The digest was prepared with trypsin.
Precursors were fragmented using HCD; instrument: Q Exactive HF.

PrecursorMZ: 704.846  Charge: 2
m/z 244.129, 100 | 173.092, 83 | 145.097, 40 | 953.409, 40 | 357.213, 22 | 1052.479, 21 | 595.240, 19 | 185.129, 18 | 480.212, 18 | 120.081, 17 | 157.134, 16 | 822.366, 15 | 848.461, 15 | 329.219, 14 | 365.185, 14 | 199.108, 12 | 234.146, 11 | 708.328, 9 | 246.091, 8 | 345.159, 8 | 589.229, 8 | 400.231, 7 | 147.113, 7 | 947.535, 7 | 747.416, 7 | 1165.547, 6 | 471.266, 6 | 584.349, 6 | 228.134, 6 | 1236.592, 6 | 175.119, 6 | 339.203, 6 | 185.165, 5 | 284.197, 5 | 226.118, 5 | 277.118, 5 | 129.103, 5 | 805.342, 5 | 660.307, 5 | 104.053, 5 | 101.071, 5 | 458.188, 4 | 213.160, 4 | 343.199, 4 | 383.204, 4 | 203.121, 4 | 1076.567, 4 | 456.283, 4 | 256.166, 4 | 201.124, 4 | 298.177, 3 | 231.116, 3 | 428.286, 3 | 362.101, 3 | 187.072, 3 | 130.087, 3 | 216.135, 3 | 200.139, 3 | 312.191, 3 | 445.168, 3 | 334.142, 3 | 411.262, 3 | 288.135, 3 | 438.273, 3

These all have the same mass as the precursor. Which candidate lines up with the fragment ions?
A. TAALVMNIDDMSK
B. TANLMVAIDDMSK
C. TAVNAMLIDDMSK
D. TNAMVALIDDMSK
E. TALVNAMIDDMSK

Answer: A
Matched b and y ion counts: 15 for A, 8 for B, 8 for C, 6 for D and 8 for E.

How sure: very high, 99%
Peak labels:
M immonium 104.053
y1-18 129.103
y1-17 130.087
a2 145.097
y1 147.113
AL-28 internal 157.134
b2 173.092
AL internal 185.129
LV-28 internal 185.165
NI-28 internal 200.139
VM-28 internal 203.121
LV internal 213.160
a3 216.135
b3-18 226.118
NI internal 228.134
VM internal 231.116
y2 234.146
b3 244.129
MN internal 246.091
AAL internal 256.166
ALV internal 284.197
a4 329.219
b4-18 339.203
VMN internal 345.159
b4 357.213
DDM internal 362.101
y3 365.185
a5 428.286
b5-18 438.273
b5 456.283
NIDD internal 458.188
y4 480.212
y5 595.240
y6 708.328
y7-17 805.342
y7 822.366
y8 953.409
y9 1052.479
y10 1165.547
y11 1236.592